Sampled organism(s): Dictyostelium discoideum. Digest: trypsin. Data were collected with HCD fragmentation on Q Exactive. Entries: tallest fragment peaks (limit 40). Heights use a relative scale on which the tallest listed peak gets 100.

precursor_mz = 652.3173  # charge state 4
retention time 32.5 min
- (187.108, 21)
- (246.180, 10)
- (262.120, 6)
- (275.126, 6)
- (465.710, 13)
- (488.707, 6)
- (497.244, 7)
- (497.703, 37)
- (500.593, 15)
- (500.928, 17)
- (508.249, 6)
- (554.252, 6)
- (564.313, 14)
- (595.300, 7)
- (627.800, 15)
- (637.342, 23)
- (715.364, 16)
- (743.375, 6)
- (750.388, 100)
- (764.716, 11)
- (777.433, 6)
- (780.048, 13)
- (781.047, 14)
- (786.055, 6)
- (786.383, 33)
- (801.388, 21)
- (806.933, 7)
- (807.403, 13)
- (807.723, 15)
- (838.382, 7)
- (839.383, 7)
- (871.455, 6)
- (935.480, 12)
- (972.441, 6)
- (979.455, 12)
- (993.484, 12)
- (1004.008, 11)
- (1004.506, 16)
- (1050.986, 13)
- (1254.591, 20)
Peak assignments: 187.108 (b2); 246.180 (y2); 262.120 (internal FN); 275.126 (internal HH); 488.707 (b8-H2O++); 497.703 (b8++); 500.593 (y14+++); 500.928 (y14+++ 13C); 554.252 (b9++); 564.313 (y5); 637.342 (y12++); 715.364 (y19+++); 750.388 (y14++); 777.433 (y7); 806.933 (y15++); 935.480 (y17++); 972.441 (b17++); 1004.008 (y18++); 1004.506 (y18++ 13C)
Candidates, best first: {"SVEM(ox)HHEQLPEARPGDNVGFNVK": 0.90}
Chemical formula: C111H172N34O37S; Theoretical neutral mass: 2605.2343 Da; Mass error: +2.2 ppm; Cleavages seen: 11 of 22